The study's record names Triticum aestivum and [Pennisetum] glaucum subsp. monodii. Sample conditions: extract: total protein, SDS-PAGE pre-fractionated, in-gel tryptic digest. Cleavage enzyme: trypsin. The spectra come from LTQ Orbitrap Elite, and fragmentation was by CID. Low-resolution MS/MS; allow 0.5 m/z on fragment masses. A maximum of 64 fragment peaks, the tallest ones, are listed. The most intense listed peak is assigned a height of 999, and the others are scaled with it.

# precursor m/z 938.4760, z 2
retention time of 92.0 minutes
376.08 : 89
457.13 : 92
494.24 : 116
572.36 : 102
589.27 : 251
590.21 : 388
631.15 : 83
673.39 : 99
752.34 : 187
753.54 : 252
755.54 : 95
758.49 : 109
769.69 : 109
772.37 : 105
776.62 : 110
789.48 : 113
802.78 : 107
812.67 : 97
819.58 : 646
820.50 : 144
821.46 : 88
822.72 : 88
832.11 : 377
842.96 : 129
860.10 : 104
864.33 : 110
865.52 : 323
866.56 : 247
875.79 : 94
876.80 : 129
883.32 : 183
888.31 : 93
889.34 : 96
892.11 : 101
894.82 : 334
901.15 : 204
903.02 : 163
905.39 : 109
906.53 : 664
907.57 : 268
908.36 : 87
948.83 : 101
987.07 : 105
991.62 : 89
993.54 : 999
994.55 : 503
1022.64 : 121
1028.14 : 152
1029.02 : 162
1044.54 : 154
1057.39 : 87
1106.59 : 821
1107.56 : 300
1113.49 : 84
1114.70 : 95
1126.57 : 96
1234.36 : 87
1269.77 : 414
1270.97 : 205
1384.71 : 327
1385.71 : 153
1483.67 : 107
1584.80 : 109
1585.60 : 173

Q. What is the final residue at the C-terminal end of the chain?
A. Residue: lysine (K).

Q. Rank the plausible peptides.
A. QYTVDYISSPEVSFLK (confidence 99%)

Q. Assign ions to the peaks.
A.
m/z 494.24: y_4
m/z 819.58: y_7
m/z 906.53: y_8
m/z 993.54: y_9
m/z 1106.59: y_10
m/z 1269.77: y_11
m/z 1384.71: y_12
m/z 1483.67: y_13
m/z 1584.80: y_14
m/z 883.32: b_7
m/z 1057.39: b_9
m/z 376.08: b_3-NH3
m/z 589.27: b_5-H2O
m/z 590.21: b_5-NH3
m/z 752.34: b_6-H2O
m/z 1126.57: a_10
m/z 865.52: b_7-H2O or y_15-H2O^2
m/z 820.50: y_7 13C
m/z 907.57: y_8 13C
m/z 994.55: y_9 13C
m/z 1107.56: y_10 13C
m/z 1385.71: y_12 13C

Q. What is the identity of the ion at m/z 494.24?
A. Assignment for m/z 494.24: y_4, i.e. the last 4 residues (SFLK), charge 1+.

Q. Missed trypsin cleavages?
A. Missed cleavages: none.